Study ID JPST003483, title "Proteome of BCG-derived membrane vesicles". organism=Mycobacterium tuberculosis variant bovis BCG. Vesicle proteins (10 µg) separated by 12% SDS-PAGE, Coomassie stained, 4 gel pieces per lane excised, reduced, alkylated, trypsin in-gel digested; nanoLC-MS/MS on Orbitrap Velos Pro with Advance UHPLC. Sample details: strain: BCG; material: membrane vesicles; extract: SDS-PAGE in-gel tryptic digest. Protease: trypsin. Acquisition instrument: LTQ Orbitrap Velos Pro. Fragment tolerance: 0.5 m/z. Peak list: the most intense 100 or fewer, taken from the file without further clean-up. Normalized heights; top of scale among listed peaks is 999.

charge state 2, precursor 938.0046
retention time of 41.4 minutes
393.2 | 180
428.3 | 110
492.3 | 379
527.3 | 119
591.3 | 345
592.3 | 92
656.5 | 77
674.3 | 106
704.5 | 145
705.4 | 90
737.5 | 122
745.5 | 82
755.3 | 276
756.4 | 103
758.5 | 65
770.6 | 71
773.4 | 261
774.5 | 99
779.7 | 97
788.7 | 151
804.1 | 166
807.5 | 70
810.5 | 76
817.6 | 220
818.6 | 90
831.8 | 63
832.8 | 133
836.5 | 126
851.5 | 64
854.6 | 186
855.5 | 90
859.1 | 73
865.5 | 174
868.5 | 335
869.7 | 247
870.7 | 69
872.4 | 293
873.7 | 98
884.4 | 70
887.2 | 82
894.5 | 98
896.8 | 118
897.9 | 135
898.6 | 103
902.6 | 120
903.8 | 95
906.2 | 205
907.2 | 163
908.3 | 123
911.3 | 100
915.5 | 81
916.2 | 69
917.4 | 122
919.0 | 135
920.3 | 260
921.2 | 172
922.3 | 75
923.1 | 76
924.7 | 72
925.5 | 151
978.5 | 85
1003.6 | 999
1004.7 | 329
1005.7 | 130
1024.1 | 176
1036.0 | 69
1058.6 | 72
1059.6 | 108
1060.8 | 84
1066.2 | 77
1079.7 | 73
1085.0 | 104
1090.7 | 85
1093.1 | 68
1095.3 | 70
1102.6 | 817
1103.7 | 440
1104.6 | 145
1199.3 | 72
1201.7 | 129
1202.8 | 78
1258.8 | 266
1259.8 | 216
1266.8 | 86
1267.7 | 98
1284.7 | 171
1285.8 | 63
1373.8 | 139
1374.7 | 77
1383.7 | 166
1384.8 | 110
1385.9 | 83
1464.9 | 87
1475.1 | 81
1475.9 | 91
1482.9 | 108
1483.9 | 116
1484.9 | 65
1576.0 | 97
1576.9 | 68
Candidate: LWTTN(+0.98)GVVADLLVVM(+15.99)AR
ID confidence: very likely, 95%
PTMs: deamidation on N5 and oxidation on M15
Precursor error: -1.3 ppm
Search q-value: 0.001
From protein: Probable acyl-CoA dehydrogenase FadE10 (fadE10, P9WQF7)
Species: Mycobacterium tuberculosis
Observed mass: 1873.995 Da
Annotation: 393.2 y3; 492.3 y4; 591.3 y5; 704.5 y6; 817.6 y7; 1003.6 y9; 1102.6 y10; 1201.7 y11; 1258.8 y12; 1373.8 y13; 1576.0 y15; 788.7 y15++; 674.3 b6; 773.4 b7; 872.4 b8; 1058.6 b10; 1284.7 b12; 1383.7 b13; 1482.9 b14; 755.3 b7-H2O; 925.5 b9-H2O; 1266.8 b12-H2O; 1267.7 b12-NH3; 1464.9 b14-H2O; 745.5 a7; 915.5 y8-NH3 or a9; 592.3 y5 M+1; 774.5 b7 M+1; 818.6 y7 M+1; 1004.7 y9 M+1; 1103.7 y10 M+1; 1202.8 y11 M+1; 1259.8 y12 M+1; 1285.8 b12 M+1; 1374.7 y13 M+1; 1384.8 b13 M+1; 1483.9 b14 M+1; 1576.9 y15 M+1